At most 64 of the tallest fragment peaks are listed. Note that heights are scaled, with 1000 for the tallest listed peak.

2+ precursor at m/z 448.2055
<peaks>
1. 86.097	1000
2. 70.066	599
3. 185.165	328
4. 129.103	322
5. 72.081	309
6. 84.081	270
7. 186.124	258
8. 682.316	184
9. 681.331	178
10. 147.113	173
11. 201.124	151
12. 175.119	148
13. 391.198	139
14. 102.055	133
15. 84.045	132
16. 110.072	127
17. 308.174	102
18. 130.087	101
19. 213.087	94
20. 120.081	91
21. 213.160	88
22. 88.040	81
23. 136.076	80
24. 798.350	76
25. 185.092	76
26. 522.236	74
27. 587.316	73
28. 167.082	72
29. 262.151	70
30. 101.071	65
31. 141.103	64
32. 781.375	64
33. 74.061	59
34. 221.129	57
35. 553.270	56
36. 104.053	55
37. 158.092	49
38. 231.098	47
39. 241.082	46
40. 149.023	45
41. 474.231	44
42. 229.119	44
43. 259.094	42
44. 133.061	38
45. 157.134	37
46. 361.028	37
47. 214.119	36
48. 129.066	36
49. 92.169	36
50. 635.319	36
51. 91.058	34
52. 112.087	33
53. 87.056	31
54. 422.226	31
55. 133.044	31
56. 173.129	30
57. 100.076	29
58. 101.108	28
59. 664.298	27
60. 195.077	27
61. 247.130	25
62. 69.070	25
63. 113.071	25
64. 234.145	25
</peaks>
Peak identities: 70.07: Imm-P, 84.08: Imm-K-NH3, 88.04: Imm-D, 101.11: Imm-K, 120.08: Imm-F, 129.10: y1-H2O, 130.09: y1-NH3, 133.04: Imm-C(cam), 147.11: y1, 185.09: a2, 195.08: b2-H2O, 201.12: y2-NH3, 213.09: b2, 798.35: y7
Plausible peptides:
- PDAC(cam)FSAK (less likely, 30%)
Precursor neutral mass: 894.396 Da

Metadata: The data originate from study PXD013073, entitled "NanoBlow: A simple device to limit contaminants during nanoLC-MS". The biological source of the sample is Mus musculus. Whole mouse brain lysed in SDC, reduced/alkylated, trypsin digested, HLB-SPE cleanup; Easy-nLC 1000 with 7 cm C18-AQ column, 12 or 120 min gradients, Q Exactive positive mode, top-15 DDA HCD. Conditions of this sample: material: brain tryptic digest; dose: 100 ng peptide injected. Digestion protease: trypsin. Tandem mass spectra were obtained on Q Exactive by means of HCD fragmentation.